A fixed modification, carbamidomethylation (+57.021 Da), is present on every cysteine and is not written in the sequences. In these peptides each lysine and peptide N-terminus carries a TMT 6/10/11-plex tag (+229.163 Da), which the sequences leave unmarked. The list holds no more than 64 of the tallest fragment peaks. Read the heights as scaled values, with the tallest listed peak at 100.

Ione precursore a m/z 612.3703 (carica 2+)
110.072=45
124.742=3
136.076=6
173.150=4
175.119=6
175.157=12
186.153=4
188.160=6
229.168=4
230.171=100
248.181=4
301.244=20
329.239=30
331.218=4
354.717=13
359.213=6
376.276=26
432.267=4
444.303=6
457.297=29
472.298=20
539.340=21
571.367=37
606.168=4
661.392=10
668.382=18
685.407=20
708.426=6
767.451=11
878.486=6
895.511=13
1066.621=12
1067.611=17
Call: VAGDLYK
Assignment confidence: 90%
Error: -5.4 ppm
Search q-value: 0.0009
Residues whose order the peaks leave open: A2-G3, D4-L5
Fragment annotation:
136.076: immonium Y
230.171: intact tag
301.244: a1
329.239: b1
376.276: y1
457.297: b3
539.340: y2
685.407: b5
767.451: y4
878.486: y6-NH3
895.511: y6

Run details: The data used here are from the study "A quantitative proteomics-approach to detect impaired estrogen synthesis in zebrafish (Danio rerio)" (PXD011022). The sample under study is from Danio rerio. Recorded for this sample: material: testis; time: 21 days exposure. Cleavage enzyme: trypsin. MS used: Q Exactive.